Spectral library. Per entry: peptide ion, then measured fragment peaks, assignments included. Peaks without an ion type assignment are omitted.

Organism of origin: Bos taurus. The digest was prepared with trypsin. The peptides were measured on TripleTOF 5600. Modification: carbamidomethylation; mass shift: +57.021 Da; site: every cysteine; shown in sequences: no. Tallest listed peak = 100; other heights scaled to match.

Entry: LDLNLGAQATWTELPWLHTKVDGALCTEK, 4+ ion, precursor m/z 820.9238
101.072 38 immonium Q
110.072 68 immonium H
129.101 66 y1-H2O+
147.111 21 y1+
159.090 100 immonium W
201.121 80 a2+
211.107 27 b2-H2O+
229.117 92 b2+
242.149 19 int(LGA)
257.124 36 int(GAQ)
258.145 39 y2-H2O+
326.170 80 int(TEL-H2O)
328.164 30 int(GAQA)
343.160 42 int(DLN)
344.179 23 int(TEL)
356.195 24 int(NLGA)
377.198 21 y3+
397.223 68 int(LPW)
439.222 37 b4-NH3+
456.243 70 b4+
537.230 59 y4+
569.328 24 b5+
650.322 31 y5+
778.381 88 y7+
893.403 60 y8+
992.483 31 y9+
1049.540 19 y18++
1120.568 21 y10+
1358.654 27 y12+
1754.891 67 y15+
How sure: 98%